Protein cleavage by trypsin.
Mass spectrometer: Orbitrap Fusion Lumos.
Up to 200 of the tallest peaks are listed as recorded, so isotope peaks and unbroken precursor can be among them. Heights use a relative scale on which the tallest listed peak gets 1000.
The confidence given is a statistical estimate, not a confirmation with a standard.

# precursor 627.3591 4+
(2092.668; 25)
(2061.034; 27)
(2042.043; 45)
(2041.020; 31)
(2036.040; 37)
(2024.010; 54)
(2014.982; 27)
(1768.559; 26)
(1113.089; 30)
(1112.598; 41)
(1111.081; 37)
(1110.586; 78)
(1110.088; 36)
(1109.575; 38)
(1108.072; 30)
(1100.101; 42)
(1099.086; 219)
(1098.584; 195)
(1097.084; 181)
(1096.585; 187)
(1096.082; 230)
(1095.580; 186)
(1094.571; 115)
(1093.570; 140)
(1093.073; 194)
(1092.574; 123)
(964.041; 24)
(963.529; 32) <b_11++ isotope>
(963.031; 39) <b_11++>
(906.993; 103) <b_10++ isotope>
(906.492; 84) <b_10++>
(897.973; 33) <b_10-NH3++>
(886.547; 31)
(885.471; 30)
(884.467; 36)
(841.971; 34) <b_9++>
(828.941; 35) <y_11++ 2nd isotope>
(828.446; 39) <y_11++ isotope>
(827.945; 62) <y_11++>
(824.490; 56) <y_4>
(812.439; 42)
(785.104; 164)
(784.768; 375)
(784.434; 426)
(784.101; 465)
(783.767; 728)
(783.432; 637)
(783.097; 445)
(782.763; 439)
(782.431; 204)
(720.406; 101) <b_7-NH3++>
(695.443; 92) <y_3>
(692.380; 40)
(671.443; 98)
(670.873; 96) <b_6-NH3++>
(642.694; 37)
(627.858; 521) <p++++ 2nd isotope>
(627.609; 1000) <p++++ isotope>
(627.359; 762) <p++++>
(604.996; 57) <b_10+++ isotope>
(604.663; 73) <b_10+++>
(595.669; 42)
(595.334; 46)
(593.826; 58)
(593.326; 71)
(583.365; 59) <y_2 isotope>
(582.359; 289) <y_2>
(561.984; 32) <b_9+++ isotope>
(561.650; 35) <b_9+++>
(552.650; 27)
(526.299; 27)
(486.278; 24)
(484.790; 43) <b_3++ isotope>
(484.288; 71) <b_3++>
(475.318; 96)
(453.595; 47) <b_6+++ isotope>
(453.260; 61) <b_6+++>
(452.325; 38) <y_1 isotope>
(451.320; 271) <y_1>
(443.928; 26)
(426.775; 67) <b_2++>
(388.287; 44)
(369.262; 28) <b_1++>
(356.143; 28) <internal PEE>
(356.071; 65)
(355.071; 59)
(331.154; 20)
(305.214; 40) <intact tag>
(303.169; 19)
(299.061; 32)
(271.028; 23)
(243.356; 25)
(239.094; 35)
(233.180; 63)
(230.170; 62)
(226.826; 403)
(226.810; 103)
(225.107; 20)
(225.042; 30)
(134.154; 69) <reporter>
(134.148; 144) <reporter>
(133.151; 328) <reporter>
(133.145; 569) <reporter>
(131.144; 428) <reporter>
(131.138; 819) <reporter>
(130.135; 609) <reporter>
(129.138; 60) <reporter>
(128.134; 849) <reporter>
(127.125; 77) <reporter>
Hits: {"[+304.2071]-K[+304.2071]DDFSRVPEELMK[+304.2071]": 0.99}
Modifications: a TMTpro tag on the N-terminus, a TMTpro tag on K1 and a TMTpro tag on K13 | Chemical formula: C93[13C]21H187N21[15N]6O32S | Bonds covered: 8 of 12 | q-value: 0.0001 | Measured neutral mass: 2505.407 Da